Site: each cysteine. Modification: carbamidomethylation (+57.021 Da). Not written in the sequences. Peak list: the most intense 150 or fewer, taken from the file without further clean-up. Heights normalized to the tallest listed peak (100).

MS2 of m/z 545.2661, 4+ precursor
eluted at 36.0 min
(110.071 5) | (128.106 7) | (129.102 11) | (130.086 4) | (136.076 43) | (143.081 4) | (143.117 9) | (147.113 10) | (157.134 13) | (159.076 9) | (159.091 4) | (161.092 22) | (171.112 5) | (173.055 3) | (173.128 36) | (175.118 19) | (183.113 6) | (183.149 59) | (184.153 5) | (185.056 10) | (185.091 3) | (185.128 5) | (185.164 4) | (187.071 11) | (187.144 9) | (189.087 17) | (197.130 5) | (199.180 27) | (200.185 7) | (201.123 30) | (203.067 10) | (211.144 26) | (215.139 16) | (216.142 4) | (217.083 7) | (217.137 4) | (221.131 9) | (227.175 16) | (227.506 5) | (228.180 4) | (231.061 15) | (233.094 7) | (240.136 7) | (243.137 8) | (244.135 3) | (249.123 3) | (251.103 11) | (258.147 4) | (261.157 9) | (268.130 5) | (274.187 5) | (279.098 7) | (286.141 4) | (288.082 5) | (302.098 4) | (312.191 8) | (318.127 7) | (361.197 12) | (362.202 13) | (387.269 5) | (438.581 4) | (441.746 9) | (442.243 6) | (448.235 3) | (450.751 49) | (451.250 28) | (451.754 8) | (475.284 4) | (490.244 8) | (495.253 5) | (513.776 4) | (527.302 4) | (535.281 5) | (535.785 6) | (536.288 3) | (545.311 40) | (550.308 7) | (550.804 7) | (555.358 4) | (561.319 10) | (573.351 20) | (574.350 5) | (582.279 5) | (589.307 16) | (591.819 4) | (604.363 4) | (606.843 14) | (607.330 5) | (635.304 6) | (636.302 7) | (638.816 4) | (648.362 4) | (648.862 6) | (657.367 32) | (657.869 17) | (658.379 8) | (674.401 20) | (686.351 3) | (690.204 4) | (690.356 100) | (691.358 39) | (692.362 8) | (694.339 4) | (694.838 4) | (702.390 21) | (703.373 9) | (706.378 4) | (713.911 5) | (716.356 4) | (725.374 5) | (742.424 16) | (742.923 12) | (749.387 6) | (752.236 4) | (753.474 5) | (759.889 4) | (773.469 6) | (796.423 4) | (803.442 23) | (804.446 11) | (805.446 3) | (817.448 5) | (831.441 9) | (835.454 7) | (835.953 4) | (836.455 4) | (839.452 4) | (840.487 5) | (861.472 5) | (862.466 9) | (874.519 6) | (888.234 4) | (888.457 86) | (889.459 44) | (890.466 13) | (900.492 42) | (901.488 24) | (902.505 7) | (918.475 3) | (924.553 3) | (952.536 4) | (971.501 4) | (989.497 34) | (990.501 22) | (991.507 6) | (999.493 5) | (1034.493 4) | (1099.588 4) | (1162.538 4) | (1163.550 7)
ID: YDDDGEGITLFRPSHLTNK
Confidence: confident
Mods: none
Chemical formula: C95H144N26O33
Monoisotopic mass: 2177.0389 Da
Precursor error: -1.7 ppm
Bond coverage: 13 of 18
Protein match: Protein disulfide-isomerase A3 (PDIA3, P38657)
Position in protein: 196-214
Protein's organism: Bos taurus
Residues whose order the peaks leave open: Y1-D2, G5-E6, P13-H15
Labelled peaks: 110.071: imm H; 129.102: y1-H2O; 130.086: y1-NH3; 136.076: imm Y; 147.113: y1; 251.103: a2; 261.157: y2; 279.098: b2; 362.202: y3; 438.581: y11^3; 475.284: y4; 550.308: y9^2; 606.843: y10^2; 648.362: y11-H2O^2; 648.862: y11-NH3^2; 657.367: y11^2; 657.869: y11^2 M+1; 713.911: y12^2; 742.424: y13^2; 742.923: y13^2 M+1; 752.236: b7; 796.423: y7; 835.454: y15^2; 835.953: y15^2 M+1; 836.455: y15^2 M+2; 952.536: y8; 999.493: y18-NH3^2; 1099.588: y9

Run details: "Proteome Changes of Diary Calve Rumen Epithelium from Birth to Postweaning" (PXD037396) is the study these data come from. Sample from Bos taurus. Enzyme: trypsin. Recorded with HCD fragmentation (instrument: Q Exactive HF).